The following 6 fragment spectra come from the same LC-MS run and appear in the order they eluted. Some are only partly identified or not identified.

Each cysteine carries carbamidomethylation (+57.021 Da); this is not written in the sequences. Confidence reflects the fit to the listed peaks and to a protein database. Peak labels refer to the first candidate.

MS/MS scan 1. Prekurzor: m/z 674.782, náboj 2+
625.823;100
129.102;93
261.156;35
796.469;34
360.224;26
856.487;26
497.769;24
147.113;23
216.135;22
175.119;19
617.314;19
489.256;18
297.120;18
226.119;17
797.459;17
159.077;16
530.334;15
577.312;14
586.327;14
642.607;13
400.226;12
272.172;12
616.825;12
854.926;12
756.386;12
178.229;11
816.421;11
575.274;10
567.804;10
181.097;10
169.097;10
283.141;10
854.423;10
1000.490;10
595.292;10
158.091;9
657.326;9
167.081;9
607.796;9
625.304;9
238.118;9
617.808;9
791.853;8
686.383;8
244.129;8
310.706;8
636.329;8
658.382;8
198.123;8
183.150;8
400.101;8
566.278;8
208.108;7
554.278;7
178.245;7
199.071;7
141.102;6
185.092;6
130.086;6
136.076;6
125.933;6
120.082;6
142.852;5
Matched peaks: {"y1-H2O": 129.102, "y1-NH3": 130.086, "y1": 147.113, "b2": 159.077, "y2-NH3": 244.129, "y2": 261.156, "y3": 360.224, "y5": 530.334, "y11-H3PO4^2": 575.274, "y6": 658.382, "y8": 856.487}
Top candidate: TGS[+79.9663]S[+79.9663]PTQGIVNK (95%)
Modified residues: phosphorylation on S3 and phosphorylation on S4
Protein's organism: Mus musculus
Neutral mass: 1347.549 Da
Residues whose order the peaks leave open: T1-G2, P5-T6, G8-I9

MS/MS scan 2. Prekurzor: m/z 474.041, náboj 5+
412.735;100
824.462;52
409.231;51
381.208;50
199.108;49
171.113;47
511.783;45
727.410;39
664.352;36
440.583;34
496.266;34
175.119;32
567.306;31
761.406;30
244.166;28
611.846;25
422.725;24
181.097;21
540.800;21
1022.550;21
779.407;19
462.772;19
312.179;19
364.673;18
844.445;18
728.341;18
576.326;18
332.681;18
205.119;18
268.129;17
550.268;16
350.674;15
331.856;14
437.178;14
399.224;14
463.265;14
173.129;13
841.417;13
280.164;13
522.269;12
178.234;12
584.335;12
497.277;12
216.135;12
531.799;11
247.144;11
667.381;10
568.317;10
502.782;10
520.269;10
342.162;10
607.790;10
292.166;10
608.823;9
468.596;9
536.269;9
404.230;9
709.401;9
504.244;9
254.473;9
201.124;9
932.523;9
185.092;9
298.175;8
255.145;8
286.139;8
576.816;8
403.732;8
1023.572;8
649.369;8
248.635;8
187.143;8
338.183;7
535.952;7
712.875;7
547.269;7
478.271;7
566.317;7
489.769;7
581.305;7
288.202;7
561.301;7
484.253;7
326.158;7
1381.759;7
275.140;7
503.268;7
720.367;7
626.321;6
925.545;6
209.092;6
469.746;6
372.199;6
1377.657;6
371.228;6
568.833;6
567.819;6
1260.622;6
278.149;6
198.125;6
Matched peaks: {"y1": 175.119, "y3^2": 205.119, "y4^2": 248.635, "y7^3": 254.473, "b2-NH3": 275.140, "b2": 292.166, "y2": 312.179, "y6^2": 332.681, "int(SHL)": 338.183, "b6^2": 364.673, "b3-NH3": 372.199, "y7^2": 381.208, "y3": 409.231, "y8-H3PO4^2": 422.725, "int(PDSH)": 437.178, "b8^2": 469.746, "y4": 496.266, "b4": 504.244, "b9^2": 520.269, "y5-NH3": 550.268, "y5": 567.306, "b10^2": 576.816, "y11^2": 607.790, "y6": 664.352, "b13^2": 712.875, "b6": 728.341, "y7": 761.406, "b7": 841.417, "y8-H3PO4": 844.445}
Top candidate: KYPDSHLPTLGSKT[+79.9663]PPASPHR (98%)
Modified residues: phosphorylation on T14
Neutral mass: 2365.169 Da
Residues whose order the peaks leave open: K1-Y2, P3-D4, S5-H6, G11-K13
Likely interfering peptide: TPSLPTPPTREPK, charge 3, m/z 474.27; its peaks: b2 199.108, y2 244.166, b3 286.139, b4 399.224, y6 727.410, y7 824.462

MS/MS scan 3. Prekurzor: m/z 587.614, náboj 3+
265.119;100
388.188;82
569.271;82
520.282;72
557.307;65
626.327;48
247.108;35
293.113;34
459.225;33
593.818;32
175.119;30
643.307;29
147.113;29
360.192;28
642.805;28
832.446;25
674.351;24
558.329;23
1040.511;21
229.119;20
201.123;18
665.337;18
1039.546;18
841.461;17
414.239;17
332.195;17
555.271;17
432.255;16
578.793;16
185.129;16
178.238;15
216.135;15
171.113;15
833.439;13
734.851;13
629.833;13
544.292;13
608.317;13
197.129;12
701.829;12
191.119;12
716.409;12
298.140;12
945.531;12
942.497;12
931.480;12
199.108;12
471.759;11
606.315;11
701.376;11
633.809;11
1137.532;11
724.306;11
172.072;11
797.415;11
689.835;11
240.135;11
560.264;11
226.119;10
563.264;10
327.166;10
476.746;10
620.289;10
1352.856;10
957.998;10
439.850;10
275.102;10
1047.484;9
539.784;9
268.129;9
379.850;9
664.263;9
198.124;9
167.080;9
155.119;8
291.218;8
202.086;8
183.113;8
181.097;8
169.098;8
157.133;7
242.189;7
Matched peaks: {"y1": 147.113, "int(LA-CO)": 157.133, "int(PT-CO)": 171.113, "int(PT-H2O)": 181.097, "int(LA)": 185.129, "int(SK-H2O)": 198.124, "int(PT)": 199.108, "int(SK)": 216.135, "int(PGA)": 226.119, "a2": 265.119, "b2-H2O": 275.102, "b2": 293.113, "y3": 332.195, "b3-H2O": 388.188, "int(PTSK)": 414.239, "b4-H2O": 459.225, "y10-H3PO4^2": 471.759, "y11-H3PO4^2": 520.282, "y6": 557.307, "y11-H2O^2": 560.264, "y11^2": 569.271, "y12-H3PO4^2": 593.818, "y7-H3PO4": 626.327, "y12^2": 642.805, "y12^2 isotope": 643.307, "y7": 724.306, "y9-H3PO4": 841.461, "y10-H3PO4": 942.497, "y11-H3PO4": 1039.546, "y11": 1137.532}
Top candidate: EYLAFPTSKS[+79.9663]PGAGQK (98%)
Modified residues: phosphorylation on S10
Protein's organism: Mus musculus
Neutral mass: 1759.820 Da
Residues whose order the peaks leave open: E1-Y2, L3-A4, P6-K9, P11-A13, G14-Q15

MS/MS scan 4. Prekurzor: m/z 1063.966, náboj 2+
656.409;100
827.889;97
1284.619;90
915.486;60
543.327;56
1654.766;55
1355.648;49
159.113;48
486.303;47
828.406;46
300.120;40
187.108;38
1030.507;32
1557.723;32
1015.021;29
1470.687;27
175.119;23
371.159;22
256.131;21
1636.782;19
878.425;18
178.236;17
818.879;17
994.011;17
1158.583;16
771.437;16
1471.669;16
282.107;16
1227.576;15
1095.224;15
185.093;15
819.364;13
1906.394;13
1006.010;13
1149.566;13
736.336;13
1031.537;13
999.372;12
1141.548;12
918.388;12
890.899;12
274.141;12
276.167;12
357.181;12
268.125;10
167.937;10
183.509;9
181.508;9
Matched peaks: {"a2": 159.113, "y1": 175.119, "int(PS)": 185.093, "b2": 187.108, "b3-H2O": 256.131, "b3": 274.141, "y2": 276.167, "int(PSD-H2O)": 282.107, "int(PSD)": 300.120, "b4-H2O": 357.181, "int(PSDA)": 371.159, "y4": 486.303, "y5": 543.327, "y6": 656.409, "y7": 771.437, "y17-H3PO4^2": 827.889, "y9": 915.486, "y18-H2O^2": 918.388, "y10": 1030.507, "y11-NH3": 1141.548, "y11": 1158.583, "y13-H3PO4": 1284.619, "y14-H3PO4": 1355.648, "y15-H3PO4": 1470.687, "y16-H3PO4": 1557.723, "y17-H3PO4": 1654.766}
Top candidate: SVSTPSDAGS[+79.9663]QDSGDLGPLTR (99%)
Modified residues: phosphorylation on S10
Protein's organism: Mus musculus
Neutral mass: 2125.917 Da
Residues whose order the peaks leave open: S1-V2, T4-S10, S13-G14, P18-L19

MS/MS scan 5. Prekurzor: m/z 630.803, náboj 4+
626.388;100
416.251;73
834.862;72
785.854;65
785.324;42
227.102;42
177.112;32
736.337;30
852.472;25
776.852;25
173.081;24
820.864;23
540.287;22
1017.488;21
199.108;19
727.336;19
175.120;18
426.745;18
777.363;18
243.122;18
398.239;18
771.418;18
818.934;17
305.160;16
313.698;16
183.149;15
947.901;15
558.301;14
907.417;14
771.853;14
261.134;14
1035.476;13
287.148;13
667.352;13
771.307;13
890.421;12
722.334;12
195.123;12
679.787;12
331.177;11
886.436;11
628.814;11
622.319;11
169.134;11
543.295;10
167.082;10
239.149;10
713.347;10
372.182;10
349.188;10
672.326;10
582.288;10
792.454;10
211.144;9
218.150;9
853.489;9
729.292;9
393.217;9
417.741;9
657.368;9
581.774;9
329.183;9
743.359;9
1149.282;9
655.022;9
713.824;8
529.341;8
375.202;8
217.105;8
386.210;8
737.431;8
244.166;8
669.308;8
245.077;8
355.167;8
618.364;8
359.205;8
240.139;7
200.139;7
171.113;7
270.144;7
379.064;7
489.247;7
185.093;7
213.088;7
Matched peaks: {"y2-H2O": 200.139, "y2": 218.150, "int(PTA)": 270.144, "y6^2": 313.698, "y4-H2O": 398.239, "y4": 416.251, "y8-H2O^2": 417.741, "y8^2": 426.745, "y5": 529.341, "y6": 626.388, "b13-H3PO4^2": 679.787, "b14-H3PO4^2": 736.337, "y7-H2O": 737.431, "b14^2": 785.324, "y15^2": 818.934, "b15^2": 834.862, "y8": 852.472, "b17^2": 947.901}
Top candidate: KGSS[+79.9663]EESVDEDRGLVPEPLPTAK (30%) / KGSSEES[+79.9663]VDEDRGLVPEPLPTAK (30%) / KGS[+79.9663]SEESVDEDRGLVPEPLPTAK (30%)
Protein's organism: Mus musculus
Neutral mass: 2519.183 Da

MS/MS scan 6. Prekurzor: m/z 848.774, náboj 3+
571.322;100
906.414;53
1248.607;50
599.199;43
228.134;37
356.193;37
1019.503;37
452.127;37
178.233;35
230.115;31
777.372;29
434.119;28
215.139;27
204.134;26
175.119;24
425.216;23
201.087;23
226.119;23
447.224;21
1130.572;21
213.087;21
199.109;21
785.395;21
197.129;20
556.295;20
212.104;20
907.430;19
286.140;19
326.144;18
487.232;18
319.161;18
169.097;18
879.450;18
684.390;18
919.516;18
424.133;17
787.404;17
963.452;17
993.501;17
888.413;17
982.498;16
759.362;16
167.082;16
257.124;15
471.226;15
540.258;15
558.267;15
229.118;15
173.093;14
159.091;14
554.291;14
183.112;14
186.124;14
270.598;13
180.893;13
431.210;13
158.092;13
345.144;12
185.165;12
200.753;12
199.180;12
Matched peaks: {"y2-H2O": 186.124, "y2": 204.134, "b2": 228.134, "int(IDG)": 286.140, "y3": 319.161, "b3": 356.193, "y4": 447.224, "b4": 487.232, "y7-H2O": 759.362, "y7": 777.372, "b7": 785.395, "y8-H2O": 888.413, "y8": 906.414, "y9": 1019.503, "y11": 1248.607}
Top candidate: VQQMIGQIDGLITQLETTQQDGK (99%)
Modified residues: none
Protein's organism: Mus musculus
Neutral mass: 2543.300 Da
Residues whose order the peaks leave open: V1-Q2, I5-Q7, I8-I12, T13-Q14, T17-Q19, G22-K23

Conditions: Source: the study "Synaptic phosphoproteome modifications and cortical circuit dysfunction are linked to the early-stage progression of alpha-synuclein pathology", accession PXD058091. Species sampled: Mus musculus. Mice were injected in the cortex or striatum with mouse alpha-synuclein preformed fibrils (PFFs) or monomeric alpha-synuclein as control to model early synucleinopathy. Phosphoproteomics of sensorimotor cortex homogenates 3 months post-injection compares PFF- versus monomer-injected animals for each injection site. Conditions of this sample: strain: C57; material: sensorimotor cortex homogenate; treatment: monomeric alpha-synuclein (control); time: 3 months post-injection; extract: phosphopeptide enrichment (PolyMAC). Protease: trypsin. Acquired on Orbitrap Fusion Lumos with HCD.